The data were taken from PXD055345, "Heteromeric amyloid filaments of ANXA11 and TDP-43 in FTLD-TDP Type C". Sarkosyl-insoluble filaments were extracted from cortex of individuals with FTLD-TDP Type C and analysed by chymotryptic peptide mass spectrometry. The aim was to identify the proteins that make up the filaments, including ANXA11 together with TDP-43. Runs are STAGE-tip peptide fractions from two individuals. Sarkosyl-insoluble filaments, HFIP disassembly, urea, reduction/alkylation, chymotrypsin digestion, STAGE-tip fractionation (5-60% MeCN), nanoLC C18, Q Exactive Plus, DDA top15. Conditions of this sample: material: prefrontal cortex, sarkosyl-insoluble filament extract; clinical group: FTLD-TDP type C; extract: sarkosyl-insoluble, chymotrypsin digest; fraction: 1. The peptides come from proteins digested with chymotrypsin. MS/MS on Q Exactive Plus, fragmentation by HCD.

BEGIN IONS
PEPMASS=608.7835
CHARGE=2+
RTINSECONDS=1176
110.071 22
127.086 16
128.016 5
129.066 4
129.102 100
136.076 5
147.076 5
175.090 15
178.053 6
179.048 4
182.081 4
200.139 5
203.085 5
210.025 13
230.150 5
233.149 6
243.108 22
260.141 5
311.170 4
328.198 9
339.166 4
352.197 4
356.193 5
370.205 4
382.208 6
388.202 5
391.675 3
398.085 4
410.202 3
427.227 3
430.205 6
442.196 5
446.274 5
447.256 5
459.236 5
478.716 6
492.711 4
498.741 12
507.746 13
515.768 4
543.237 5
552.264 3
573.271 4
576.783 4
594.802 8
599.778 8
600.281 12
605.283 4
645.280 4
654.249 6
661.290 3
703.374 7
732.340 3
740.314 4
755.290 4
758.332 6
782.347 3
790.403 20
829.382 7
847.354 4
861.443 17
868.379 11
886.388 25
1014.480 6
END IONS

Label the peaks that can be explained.
y2 233.149; y3 370.205; y7 758.332; y8 829.382; y9 886.388; y10 1014.480; y10++ 507.746; y11++ 573.271; b2 203.085; b4 388.202; b5 459.236; b8 732.340; b9 847.354; b10++ 492.711; b11++ 543.237; y3-H2O 352.197; y7-H2O 740.314; y9-H2O 868.379; y10-H2O++ 498.741; a2 175.090; prec-H2O++ 599.778; prec-NH3++ 600.281; imm(H) 110.071

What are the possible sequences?
1) AMKGAGTDDHTL, 99%

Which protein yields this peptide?
Annexin A5 (ANXA5, P08758), residues 258 to 269.

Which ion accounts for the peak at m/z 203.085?
Identity of m/z 203.085: b2 - the first 2 residues (AM), charge 1+.

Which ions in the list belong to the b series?
b2, b4, b5, b8, b9, b10 and b11.